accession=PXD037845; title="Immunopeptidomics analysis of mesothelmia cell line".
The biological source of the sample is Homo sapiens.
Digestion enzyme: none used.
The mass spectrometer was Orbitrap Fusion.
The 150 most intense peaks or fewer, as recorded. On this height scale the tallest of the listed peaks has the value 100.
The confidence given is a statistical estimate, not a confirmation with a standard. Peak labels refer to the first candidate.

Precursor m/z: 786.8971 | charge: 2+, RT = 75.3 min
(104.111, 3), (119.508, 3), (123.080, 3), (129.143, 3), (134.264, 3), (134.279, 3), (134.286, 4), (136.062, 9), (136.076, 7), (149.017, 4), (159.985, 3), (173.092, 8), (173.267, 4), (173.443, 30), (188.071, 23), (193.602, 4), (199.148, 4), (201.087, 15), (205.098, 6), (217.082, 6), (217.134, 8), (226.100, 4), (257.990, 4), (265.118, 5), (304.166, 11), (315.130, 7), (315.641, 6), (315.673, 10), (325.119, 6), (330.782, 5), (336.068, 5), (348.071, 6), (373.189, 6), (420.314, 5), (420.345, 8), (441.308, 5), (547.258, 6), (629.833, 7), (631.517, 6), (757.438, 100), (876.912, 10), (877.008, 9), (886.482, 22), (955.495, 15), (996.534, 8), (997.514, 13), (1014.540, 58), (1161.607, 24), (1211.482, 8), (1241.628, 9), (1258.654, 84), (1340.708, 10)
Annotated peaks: 205.10 [y1 +W] | 304.17 [y2 +V] | 757.44 [y6] | 886.48 [y7 +E] | 1014.54 [y8 +Q] | 1161.61 [y9 +F] | 1258.65 [y10 +P] | 629.83 [y10^2] | 201.09 [b2 +AE] | 315.13 [b3 +N] | 996.53 [y8-18] | 997.51 [y8-17] | 1241.63 [y10-17] | 173.09 [a2] | 373.19 [internal-PFQ]
Possible sequences:
1) AENPFQEPRTVVW, almost certain
Molecular formula: C72H105N19O21; Theoretical neutral mass: 1571.7732 Da; Intensity explained: 60%; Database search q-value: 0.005; From protein: AP-5 complex subunit sigma-1 (AP5S1, Q9NUS5); Residues: 102-114; Protein's organism: Homo sapiens; Order not fixed by the main ion series: A1-E2, P8-V11